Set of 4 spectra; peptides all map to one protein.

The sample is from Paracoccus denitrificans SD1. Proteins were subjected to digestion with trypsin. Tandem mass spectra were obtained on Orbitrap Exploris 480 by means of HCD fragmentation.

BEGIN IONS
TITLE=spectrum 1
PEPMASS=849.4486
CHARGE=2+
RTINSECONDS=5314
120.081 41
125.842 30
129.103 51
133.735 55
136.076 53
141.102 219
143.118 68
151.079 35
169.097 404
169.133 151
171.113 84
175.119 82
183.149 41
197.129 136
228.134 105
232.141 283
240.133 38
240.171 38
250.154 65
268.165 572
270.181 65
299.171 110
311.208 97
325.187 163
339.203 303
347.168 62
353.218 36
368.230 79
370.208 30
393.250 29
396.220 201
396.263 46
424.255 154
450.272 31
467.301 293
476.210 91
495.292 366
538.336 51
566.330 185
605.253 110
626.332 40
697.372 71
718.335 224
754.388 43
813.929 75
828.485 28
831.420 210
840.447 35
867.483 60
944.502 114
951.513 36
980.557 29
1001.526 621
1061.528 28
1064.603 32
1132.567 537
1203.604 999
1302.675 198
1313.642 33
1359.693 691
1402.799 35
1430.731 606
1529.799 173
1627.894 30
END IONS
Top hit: APVAGVAMGLILEEDGR - 99%
Peak identities: y11 (1203.604), y13 (1359.693), y9 (1001.526), y14 (1430.731), b3 (268.165), y10 (1132.567), b2 (169.097), b6 (495.292), b4 (339.203), a6 (467.301), y2 (232.141), y6 (718.335), a2 (141.102), y7 (831.420), b5 (396.220), y12 (1302.675), b7 (566.330), y15 (1529.799), PVAG internal (325.187), PVAGV internal (424.255), PV-CO internal (169.133), PV internal (197.129), y8 (944.502), y5 (605.253), AGVA internal (299.171), VAG internal (228.134), a4 (311.208), y4 (476.210), VA internal (171.113), y1 (175.119), a5 (368.230), y16++ (813.929), b8 (697.372), VA-CO internal (143.118), b3-H2O (250.154), y3 (347.168), b10 (867.483), a7 (538.336), b9 (754.388), a3 (240.171), precursor-H2O++ (840.447), b11 (980.557)

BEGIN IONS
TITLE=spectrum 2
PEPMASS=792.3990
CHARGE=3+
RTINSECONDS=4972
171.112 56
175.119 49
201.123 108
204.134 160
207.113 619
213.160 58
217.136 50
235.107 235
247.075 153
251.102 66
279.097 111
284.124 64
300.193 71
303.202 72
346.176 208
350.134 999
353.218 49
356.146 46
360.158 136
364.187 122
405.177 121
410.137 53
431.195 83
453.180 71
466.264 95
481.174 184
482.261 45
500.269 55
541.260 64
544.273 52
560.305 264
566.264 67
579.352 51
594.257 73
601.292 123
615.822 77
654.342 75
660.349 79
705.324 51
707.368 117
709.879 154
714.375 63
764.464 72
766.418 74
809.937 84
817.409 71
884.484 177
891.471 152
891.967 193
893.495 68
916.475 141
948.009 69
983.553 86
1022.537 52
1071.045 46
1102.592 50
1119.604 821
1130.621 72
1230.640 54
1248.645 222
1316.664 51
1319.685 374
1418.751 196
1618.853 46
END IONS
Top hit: AYDMIYSIVAEPEEGKIYVGK - 99%
Peak identities: b3 (350.134), y10 (1119.604), a2 (207.113), y12 (1319.685), y10++ (560.305), b2 (235.107), y11 (1248.645), IYS-H2O internal (346.176), y13 (1418.751), y16++ isotope (891.967), b4 (481.174), y2 (204.134), y13++ (709.879), DM internal (247.075), y16++ (891.471), DMI internal (360.158), IYS internal (364.187), YD internal (279.097), SI internal (201.123), y4 (466.264), y15++ (809.937), y12++ (660.349), y11-H2O++ (615.822), PEEGKI internal (654.342), y14++ (766.418), b5 (594.257), y3 (303.202), y7 (764.464), SIV internal (300.193), a4 (453.180), y17++ (948.009), a5 (566.264), YS internal (251.102), PEEGK internal (541.260), IV internal (213.160), VA internal (171.112), y11-H2O (1230.640), YDM internal (410.137), y5 (579.352), EPE internal (356.146), y15 (1618.853), y19++ (1071.045)

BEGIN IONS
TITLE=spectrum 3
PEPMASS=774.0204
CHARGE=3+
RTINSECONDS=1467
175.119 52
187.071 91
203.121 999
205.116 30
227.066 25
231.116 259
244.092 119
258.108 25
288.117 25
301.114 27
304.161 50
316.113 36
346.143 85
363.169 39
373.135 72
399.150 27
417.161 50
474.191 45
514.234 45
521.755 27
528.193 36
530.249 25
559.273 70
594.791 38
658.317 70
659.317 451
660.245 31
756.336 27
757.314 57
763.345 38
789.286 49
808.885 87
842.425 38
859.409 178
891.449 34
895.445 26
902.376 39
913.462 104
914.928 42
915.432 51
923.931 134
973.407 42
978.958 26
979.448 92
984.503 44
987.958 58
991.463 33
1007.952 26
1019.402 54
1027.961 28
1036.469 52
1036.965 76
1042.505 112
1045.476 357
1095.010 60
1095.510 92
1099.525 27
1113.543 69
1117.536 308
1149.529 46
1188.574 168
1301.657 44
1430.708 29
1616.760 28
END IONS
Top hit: MVDQETGEEIAPEKKEETAEG - 99%
Peak identities: a2 (203.121), y19++ (1045.476), y10 (1117.536), b2 (231.116), y16++ (859.409), y11 (1188.574), y17++ (923.931), DQ internal (244.092), y20++ isotope (1095.510), y18-NH3++ (979.448), y2-H2O (187.071), y15++ (808.885), b3 (346.143), y19-NH3++ (1036.965), DQE internal (373.135), y10++ (559.273), y20++ (1095.010), y18++ (987.958), b9 (1019.402), y19-H2O++ (1036.469), y17-H2O++ isotope (915.432), ETGE internal (417.161), y12 (1301.657), y17-H2O++ (914.928), y11++ (594.791), y7 (763.345), GEE internal (316.113), y8 (891.449), y13 (1430.708), y15 (1616.760), y10-H2O (1099.525), y18-H2O++ (978.958), ETG internal (288.117), y3-H2O (258.108)

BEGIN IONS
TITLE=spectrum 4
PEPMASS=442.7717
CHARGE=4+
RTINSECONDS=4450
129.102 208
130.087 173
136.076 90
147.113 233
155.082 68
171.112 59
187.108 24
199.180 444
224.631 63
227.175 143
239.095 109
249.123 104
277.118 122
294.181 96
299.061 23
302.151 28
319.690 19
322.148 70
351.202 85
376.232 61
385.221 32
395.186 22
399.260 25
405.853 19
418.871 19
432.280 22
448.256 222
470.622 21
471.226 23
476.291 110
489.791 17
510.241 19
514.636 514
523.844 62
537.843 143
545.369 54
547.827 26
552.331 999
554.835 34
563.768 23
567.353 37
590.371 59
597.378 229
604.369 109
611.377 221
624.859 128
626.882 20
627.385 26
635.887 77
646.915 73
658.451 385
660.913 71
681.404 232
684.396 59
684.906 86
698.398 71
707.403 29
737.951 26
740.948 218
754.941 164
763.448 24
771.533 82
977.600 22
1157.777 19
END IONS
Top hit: LIDRPIRPLFVPGFK - 99%
Peak identities: y14+++ (552.331), y13+++ (514.636), a2 (199.180), y1 (147.113), y4 (448.256), b10++ (611.377), y1-H2O (129.102), y1-NH3 (130.087), b9++ (537.843), b2 (227.175), y12+++ (476.291), y2 (294.181), y3 (351.202), y11++ (635.887), b11++ (660.913), PG internal (155.082), y4++ (224.631), IDR internal (385.221), PGF internal (302.151), b13++ (737.951)

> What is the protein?
Polyribonucleotide nucleotidyltransferase (pnp, A1B5P9).

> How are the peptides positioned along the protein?
LIDRPIRPLFVPGFK (94-108), APVAGVAMGLILEEDGR (462-478), AYDMIYSIVAEPEEGKIYVGK (612-632), MVDQETGEEIAPEKKEETAEG (695-715).

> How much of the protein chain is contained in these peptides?
Sequence coverage is 10% (74 of 715 residues).